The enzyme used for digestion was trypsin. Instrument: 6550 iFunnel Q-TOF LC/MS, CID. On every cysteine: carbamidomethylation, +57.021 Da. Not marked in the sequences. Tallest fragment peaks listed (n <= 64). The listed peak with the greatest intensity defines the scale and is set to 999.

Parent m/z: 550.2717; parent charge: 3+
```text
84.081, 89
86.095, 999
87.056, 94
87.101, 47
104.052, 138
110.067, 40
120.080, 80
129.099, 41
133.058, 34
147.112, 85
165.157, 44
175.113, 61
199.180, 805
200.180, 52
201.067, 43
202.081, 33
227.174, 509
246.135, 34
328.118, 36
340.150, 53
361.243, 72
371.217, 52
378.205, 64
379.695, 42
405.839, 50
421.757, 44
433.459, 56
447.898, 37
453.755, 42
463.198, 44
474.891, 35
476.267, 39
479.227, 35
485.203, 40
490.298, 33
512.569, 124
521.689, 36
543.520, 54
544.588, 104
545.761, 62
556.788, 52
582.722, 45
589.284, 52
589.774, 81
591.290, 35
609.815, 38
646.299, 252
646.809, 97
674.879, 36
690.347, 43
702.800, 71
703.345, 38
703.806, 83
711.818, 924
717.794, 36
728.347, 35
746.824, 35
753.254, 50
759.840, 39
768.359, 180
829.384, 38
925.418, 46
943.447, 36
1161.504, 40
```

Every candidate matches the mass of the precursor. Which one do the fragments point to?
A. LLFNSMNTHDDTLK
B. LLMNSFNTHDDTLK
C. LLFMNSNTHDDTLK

Option B. b and y ions matched in the spectrum: 10 for A, 12 for B and 9 for C.

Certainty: firm, 99%
Labelled peaks:
m/z 147.11: y1
m/z 361.24: y3
m/z 476.27: y4
m/z 591.29: y5
m/z 728.35: y6
m/z 943.45: y8
m/z 545.76: y9 2+
m/z 589.28: y10 2+
m/z 646.30: y11 2+
m/z 711.82: y12 2+
m/z 768.36: y13 2+
m/z 227.17: b2
m/z 759.84: y13-NH3 2+
m/z 199.18: a2
m/z 544.59: precursor-NH3 3+
m/z 202.08: int(NS)
m/z 84.08: immonium K-NH3
m/z 86.10: immonium L/I
m/z 87.06: immonium N
m/z 104.05: immonium M
m/z 120.08: immonium F